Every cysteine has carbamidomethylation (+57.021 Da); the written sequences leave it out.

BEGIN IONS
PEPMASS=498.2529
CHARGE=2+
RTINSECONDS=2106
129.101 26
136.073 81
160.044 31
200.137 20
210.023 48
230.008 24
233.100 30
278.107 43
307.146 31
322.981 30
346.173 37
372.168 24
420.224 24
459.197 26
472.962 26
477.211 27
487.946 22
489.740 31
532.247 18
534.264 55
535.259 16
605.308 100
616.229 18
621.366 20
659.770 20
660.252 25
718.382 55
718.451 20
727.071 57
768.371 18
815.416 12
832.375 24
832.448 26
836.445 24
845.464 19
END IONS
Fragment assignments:
y2	307.146
y3	420.224
y4	534.264
y5	605.308
y6	718.382
y7	832.448
y1-H2O	129.101
y7-NH3	815.416
b7-NH3	832.375
parent-NH3++	489.740
internal-ANLC	459.197
imm Y	136.073
Peptide matches:
1) YNLANLCK | 99%
Modifications: only the fixed ones; Chemical formula: C43H70N12O13S; Explained intensity: 44%; Bond coverage: 6 of 7; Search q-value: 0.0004; Stretches of unproven order: C7-K8

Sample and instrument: The peptides result from digestion with trypsin.